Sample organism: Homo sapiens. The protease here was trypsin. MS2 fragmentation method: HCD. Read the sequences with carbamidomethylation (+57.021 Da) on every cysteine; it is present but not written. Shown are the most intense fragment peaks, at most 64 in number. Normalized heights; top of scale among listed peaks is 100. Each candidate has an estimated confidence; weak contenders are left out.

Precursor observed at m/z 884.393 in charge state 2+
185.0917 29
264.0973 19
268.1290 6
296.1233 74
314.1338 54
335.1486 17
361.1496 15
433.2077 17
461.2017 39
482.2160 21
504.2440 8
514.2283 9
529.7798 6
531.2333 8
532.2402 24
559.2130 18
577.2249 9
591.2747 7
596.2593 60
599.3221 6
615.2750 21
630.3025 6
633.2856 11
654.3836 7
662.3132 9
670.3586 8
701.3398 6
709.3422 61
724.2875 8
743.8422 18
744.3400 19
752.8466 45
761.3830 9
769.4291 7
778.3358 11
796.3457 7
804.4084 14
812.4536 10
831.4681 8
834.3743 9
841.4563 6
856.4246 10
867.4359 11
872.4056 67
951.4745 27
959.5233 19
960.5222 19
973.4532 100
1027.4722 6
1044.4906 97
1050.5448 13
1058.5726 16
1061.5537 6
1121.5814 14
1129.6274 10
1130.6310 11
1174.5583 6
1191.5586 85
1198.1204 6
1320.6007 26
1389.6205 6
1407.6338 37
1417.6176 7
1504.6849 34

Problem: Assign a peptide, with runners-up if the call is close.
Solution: (+43.01)-GYPSEFATYLNFCR
Posterior probability: 0.99

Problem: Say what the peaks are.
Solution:
- 335.1486: y2
- 482.2160: y3
- 596.2593: y4
- 709.3422: y5
- 872.4056: y6
- 973.4532: y7
- 1044.4906: y8
- 1191.5586: y9
- 1320.6007: y10
- 1407.6338: y11
- 1504.6849: y12
- 752.8466: y12^2+
- 834.3743: y13^2+
- 264.0973: b2
- 361.1496: b3
- 577.2249: b5
- 724.2875: b6
- 1027.4722: y8-NH3
- 1389.6205: y11-H2O
- 743.8422: y12-H2O^2+
- 744.3400: y12-NH3^2+
- 559.2130: b5-H2O
- 185.0917: PS internal
- 296.1233: PSE-H2O internal
- 314.1338: PSE internal
- 461.2017: PSEF internal
- 532.2402: PSEFA internal
- 633.2856: PSEFAT internal

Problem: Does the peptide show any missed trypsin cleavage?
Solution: Zero missed sites.

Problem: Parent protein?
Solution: Casein kinase I isoform delta (CSNK1D, P48730), residues 243 to 256.